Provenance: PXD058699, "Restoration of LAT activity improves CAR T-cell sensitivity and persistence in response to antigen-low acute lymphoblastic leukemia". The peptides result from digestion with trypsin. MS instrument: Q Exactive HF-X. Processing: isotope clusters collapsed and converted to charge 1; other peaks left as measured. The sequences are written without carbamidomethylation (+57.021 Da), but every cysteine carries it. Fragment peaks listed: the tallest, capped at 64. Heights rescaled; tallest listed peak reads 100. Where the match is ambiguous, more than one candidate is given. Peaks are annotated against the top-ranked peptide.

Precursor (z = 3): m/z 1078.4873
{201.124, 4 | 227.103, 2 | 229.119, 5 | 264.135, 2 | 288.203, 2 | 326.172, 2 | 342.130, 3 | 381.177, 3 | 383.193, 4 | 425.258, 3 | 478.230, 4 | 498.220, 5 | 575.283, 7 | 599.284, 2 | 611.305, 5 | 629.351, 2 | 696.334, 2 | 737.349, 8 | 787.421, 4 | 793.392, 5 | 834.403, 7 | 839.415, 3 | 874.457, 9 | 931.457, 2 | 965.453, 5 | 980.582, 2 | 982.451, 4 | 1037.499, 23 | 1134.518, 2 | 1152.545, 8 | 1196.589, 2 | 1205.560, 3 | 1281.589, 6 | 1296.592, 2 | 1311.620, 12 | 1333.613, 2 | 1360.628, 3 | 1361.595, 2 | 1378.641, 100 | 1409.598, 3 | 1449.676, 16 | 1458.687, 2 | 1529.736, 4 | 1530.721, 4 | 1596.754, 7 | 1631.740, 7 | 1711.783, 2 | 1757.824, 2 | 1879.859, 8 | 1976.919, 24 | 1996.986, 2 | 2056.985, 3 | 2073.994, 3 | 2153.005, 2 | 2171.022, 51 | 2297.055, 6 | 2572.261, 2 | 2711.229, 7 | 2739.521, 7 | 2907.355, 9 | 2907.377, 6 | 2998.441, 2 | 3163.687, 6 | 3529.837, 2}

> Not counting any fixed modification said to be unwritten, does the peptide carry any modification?
Yes, it has phosphorylation on S10.

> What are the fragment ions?
288.20 -> y2 | 425.26 -> y3 | 787.42 -> y6 | 874.46 -> y7 | 1152.55 -> y9 | 1281.59 -> y10 | 1378.64 -> y11 | 1449.68 -> y12 | 1596.75 -> y13 | 1711.78 -> y14 | 1879.86 -> y16 | 1976.92 -> y17 | 2171.02 -> y19 | 229.12 -> b2 | 326.17 -> b3 | 611.31 -> b6 | 839.42 -> b8 | 1360.63 -> y11-18 | 2153.01 -> y19-18 | 2297.06 -> y21-98 | 2907.36 -> y27-98 | 965.45 -> b10-98 | 2711.23 -> b26-98 | 201.12 -> a2 | 227.10 -> internal EP | 342.13 -> internal PED | 381.18 -> internal PPAD | 383.19 -> internal EPVG | 478.23 -> internal PPPAD | 498.22 -> internal PVGED | 575.28 -> internal PPPPAD | 599.28 -> internal PPADFA

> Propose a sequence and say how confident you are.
{"VEPVGEDLGS[+79.9663]PPPPADFAPEDYSSFQHIR": 0.99}